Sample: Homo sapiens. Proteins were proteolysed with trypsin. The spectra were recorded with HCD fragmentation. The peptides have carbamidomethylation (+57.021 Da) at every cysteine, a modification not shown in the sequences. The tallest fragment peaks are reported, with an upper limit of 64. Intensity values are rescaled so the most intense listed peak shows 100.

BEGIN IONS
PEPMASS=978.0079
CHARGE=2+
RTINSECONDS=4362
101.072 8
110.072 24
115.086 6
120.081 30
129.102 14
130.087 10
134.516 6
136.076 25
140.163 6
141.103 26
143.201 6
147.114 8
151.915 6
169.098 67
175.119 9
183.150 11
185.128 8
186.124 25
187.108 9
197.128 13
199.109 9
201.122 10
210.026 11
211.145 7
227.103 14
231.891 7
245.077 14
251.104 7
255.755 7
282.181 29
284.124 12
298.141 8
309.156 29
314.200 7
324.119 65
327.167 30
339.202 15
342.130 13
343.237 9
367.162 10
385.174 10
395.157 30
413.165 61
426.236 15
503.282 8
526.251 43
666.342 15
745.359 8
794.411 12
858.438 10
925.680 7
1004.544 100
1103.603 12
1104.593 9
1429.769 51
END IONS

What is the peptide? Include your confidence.
EDPALPTQVPLQYNELK
Reliability: 99%

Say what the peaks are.
101.072: imm Q | 129.102: y1-H2O | 130.087: y1-NH3 | 136.076: imm Y | 141.103: internal PA-CO | 147.114: y1 | 169.098: internal PA | 183.150: internal LP-CO | 185.128: internal AL | 197.128: internal VP | 199.109: internal PT | 211.145: internal LP | 245.077: b2 | 282.181: internal PAL | 284.124: internal DPA | 309.156: internal PTQ-H2O | 324.119: b3-H2O | 327.167: internal PTQ | 339.202: internal PLQ | 342.130: b3 | 385.174: a4 | 395.157: b4-H2O | 413.165: b4 | 426.236: internal PTQV | 503.282: y4 | 526.251: b5 | 666.342: y5 | 794.411: y6 | 1004.544: y8 | 1103.603: y9 | 1429.769: y12

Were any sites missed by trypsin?
None were missed.

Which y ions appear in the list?
y1, y4, y5, y6, y8, y9 and y12.